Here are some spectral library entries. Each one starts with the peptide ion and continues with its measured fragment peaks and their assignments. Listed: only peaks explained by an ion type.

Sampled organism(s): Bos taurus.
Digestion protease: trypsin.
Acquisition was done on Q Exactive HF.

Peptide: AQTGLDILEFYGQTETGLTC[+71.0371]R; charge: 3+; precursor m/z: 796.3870
#1 '175.119': 58 "y1+"
#2 '183.078': 33 "b2-NH3+"
#3 '200.103': 49 "b2+"
#4 '387.189': 23 "TGLD internal"
#5 '450.211': 57 "y3+"
#6 '563.297': 20 "y4+"
#7 '620.316': 91 "y5+"
#8 '699.371': 30 "b7+"
#9 '721.365': 100 "y6+"
#10 '850.410': 73 "y7+"
#11 '933.445': 22 "y8-H2O+"
#12 '941.506': 21 "b9+"
#13 '951.451': 88 "y8+"
#14 '1062.492': 35 "y9-NH3+"
#15 '1079.521': 96 "y9+"
#16 '1118.527': 22 "y10-H2O+"
#17 '1136.537': 88 "y10+"
P(correct): 0.99

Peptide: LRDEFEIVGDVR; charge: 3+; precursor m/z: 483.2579
#1 '102.055': 26 "imm. E"
#2 '120.081': 69 "imm. F"
#3 '175.119': 32 "y1+"
#4 '274.187': 100 "y2+"
#5 '446.236': 59 "y4+"
#6 '514.263': 25 "b4+"
#7 '545.302': 45 "y5+"
#8 '661.329': 19 "b5+"
#9 '762.374': 12 "a6+"
#10 '790.369': 69 "b6+"
#11 '903.461': 23 "b7+"
P(correct): 0.99

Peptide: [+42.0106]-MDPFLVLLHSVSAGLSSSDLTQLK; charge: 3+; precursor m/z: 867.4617
#1 '217.134': 23 "PF-CO internal"
#2 '245.129': 27 "PF internal"
#3 '260.196': 16 "y2+"
#4 '371.233': 17 "y3-NH3+"
#5 '386.138': 26 "b3+"
#6 '489.302': 44 "y4+"
#7 '533.207': 46 "b4+"
#8 '602.389': 17 "y5+"
#9 '646.290': 44 "b5+"
#10 '717.425': 19 "y6+"
#11 '745.356': 35 "b6+"
#12 '804.446': 50 "y7+"
#13 '891.469': 53 "y8+"
#14 '978.509': 100 "y9+"
#15 '1148.618': 31 "y11+"
#16 '1219.646': 20 "y12+"
#17 '1294.703': 16 "b11+"
P(correct): 0.99

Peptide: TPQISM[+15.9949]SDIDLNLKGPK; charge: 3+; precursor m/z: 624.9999
#1 '129.102': 80 "y1-H2O+"
#2 '130.086': 36 "y1-NH3+"
#3 '147.113': 39 "y1+"
#4 '171.112': 46 "a2+"
#5 '301.189': 47 "y3+"
#6 '440.253': 33 "b4+"
#7 '591.312': 58 "y16+++"
#8 '600.332': 39 "y11++"
#9 '656.407': 49 "y6+"
#10 '717.371': 27 "y13++"
#11 '769.493': 62 "y7+"
#12 '773.910': 31 "y14++"
#13 '876.372': 33 "b8+"
#14 '884.520': 100 "y8+"
P(correct): 0.90

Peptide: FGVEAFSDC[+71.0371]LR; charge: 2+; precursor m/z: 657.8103
#1 '102.055': 4 "imm. E"
#2 '120.081': 68 "imm. F"
#3 '129.102': 13 "GV-CO internal"
#4 '157.097': 16 "GV internal"
#5 '175.119': 16 "y1+"
#6 '177.102': 10 "a2+"
#7 '191.119': 3 "AF-CO internal"
#8 '201.087': 8 "EA internal"
#9 '201.123': 12 "VE-CO internal"
#10 '205.097': 75 "b2+"
#11 '219.112': 3 "AF internal"
#12 '229.118': 24 "VE internal"
#13 '276.170': 5 "a3+"
#14 '286.139': 12 "GVE internal"
#15 '288.204': 4 "y2+"
#16 '300.154': 10 "VEA internal"
#17 '304.165': 32 "b3+"
#18 '330.143': 7 "EAF-H2O internal"
#19 '348.156': 3 "EAF internal"
#20 '357.175': 7 "GVEA internal"
#21 '405.212': 8 "a4+"
#22 '406.192': 4 "y6++"
#23 '415.195': 7 "b4-H2O+"
#24 '433.208': 10 "b4+"
#25 '462.249': 32 "y3+"
#26 '476.249': 9 "a5+"
#27 '504.244': 6 "b5+"
#28 '577.277': 20 "y4+"
#29 '648.809': 4 "precursor-H2O++"
#30 '664.306': 70 "y5+"
#31 '794.356': 4 "y6-NH3+"
#32 '811.375': 100 "y6+"
#33 '864.402': 3 "y7-H2O+"
#34 '882.412': 99 "y7+"
#35 '993.440': 13 "y8-H2O+"
#36 '1011.453': 83 "y8+"
#37 '1110.516': 9 "y9+"
#38 '1167.549': 16 "y10+"
P(correct): 0.99